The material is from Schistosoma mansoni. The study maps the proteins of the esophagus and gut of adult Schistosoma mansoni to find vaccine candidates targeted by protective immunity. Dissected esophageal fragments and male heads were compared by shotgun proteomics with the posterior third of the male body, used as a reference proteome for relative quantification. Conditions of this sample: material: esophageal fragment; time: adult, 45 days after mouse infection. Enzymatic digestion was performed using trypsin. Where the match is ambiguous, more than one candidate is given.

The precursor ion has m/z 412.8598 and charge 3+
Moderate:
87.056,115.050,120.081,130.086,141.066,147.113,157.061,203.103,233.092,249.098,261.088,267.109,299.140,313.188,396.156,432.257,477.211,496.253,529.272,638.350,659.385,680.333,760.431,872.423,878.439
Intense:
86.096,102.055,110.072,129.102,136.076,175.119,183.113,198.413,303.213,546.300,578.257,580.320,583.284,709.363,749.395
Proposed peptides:
#1 SNYYEYNKR: 0.99
Modifications: none; Calculated monoisotopic mass: 1235.5571 Da; Explained intensity: 31%; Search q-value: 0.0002; Residues the ladder does not order: S1-Y3, Y6-N7
Fragment matches:
87.056  imm N
102.055  imm E
136.076  imm Y
175.119  y1
303.213  y2
580.320  y4
709.363  y5
872.423  y6